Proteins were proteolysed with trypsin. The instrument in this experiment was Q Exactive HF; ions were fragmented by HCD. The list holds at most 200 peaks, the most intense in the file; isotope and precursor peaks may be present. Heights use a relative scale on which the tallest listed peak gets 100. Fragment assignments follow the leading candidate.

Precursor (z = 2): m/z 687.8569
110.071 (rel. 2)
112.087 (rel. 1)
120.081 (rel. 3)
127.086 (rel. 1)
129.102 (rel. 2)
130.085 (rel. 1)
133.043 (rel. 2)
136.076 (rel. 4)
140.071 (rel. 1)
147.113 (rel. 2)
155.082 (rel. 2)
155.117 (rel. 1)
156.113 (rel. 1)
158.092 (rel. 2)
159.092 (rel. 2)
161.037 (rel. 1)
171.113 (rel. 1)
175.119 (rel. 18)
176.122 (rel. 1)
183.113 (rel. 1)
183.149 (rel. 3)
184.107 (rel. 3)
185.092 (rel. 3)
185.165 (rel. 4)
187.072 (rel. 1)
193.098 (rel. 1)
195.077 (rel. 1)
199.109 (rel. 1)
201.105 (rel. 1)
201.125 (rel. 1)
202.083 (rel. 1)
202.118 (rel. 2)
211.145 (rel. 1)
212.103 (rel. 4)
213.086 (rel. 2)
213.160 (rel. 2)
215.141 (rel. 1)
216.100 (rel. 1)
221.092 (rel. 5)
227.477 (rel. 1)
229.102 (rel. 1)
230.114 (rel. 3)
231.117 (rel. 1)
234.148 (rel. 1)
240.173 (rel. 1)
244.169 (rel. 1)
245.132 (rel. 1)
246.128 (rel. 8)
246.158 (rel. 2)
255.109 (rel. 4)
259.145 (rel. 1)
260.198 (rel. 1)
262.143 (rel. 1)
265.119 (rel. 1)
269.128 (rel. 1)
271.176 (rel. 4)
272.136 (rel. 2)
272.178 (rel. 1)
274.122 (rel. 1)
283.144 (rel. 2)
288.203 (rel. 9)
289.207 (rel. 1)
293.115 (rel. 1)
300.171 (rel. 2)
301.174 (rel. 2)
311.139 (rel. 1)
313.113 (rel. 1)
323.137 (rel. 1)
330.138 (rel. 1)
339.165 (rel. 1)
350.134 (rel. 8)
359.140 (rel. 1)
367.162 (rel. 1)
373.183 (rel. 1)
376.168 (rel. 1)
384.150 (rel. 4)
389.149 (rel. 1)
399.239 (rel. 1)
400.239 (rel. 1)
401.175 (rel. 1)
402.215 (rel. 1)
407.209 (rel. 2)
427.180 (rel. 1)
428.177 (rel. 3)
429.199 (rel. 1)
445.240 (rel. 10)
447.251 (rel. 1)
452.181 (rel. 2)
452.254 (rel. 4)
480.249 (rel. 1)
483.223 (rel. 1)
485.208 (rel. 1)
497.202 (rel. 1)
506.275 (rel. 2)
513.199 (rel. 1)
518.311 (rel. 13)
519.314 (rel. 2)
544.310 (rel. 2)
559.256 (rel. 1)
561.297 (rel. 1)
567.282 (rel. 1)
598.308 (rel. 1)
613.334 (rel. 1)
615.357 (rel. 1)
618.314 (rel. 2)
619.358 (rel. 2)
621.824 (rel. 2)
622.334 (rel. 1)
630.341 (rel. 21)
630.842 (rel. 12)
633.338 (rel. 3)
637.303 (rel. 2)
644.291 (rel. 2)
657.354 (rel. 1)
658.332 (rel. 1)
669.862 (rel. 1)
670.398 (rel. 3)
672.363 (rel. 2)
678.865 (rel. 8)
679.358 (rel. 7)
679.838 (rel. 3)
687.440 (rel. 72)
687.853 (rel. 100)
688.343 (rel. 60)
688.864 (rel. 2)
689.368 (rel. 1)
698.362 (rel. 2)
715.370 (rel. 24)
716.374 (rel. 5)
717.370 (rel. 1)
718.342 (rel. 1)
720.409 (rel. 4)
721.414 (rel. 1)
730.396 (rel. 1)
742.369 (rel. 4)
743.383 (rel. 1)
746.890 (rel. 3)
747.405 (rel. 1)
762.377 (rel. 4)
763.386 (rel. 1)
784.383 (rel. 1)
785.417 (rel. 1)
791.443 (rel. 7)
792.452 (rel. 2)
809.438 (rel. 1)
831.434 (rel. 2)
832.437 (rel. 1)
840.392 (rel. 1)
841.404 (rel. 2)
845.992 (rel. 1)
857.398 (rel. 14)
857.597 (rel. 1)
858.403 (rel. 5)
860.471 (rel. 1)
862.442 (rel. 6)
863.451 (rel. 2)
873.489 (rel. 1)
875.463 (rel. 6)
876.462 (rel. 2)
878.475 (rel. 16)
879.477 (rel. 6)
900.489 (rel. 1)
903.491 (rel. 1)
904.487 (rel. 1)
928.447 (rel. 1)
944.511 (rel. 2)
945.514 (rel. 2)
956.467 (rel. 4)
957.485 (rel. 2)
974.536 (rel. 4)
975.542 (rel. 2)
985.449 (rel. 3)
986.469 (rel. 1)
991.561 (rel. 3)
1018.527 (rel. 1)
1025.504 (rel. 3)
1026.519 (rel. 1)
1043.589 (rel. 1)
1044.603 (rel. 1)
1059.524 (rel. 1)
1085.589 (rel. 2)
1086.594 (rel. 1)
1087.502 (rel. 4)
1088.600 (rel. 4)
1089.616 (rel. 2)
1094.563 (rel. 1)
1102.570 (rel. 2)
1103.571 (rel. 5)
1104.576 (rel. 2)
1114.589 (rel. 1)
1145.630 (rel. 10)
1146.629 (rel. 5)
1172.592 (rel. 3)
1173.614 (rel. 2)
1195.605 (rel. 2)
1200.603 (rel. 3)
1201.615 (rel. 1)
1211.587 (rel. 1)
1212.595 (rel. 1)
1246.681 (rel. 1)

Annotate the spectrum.
175.119 y1+; 288.203 y2+; 518.311 y4+; 633.338 y5+; 762.377 y6+; 875.463 y7+; 974.536 y8+; 1103.571 y9+; 630.341 y10++; 272.136 b2+; 401.175 b3+; 613.334 b5+; 742.369 b6+; 857.398 b7+; 429.199 b7++; 956.467 b8+; 1087.502 b9+; 1200.603 b10+; 158.092 y1-NH3+; 271.176 y2-NH3+; 402.215 y3-NH3+; 621.824 y10-NH3++; 255.109 b2-NH3+; 384.150 b3-NH3+; 483.223 b4-NH3+; 373.183 a3+; 1172.592 a10+; 687.853 parent++; 112.087 imm. R-NH3; 176.122 y1+ isotope; 272.178 y2-NH3+ isotope; 289.207 y2+ isotope; 519.314 y4+ isotope; 630.842 y10++ isotope; 763.386 y6+ isotope; 858.403 b7+ isotope; 876.462 y7+ isotope; 975.542 y8+ isotope; 1104.576 y9+ isotope; 1201.615 b10+ isotope

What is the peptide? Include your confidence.
DREVIEDVMLR (0.99)
Likely co-fragmented peptide: YGEYFPGTGDLR, charge 2, m/z 687.82; its peaks: 221.092 b2+; 350.134 b3+; 513.199 b4+; 561.297 y5+; 715.370 y7+; 862.442 y8+; 1025.504 y9+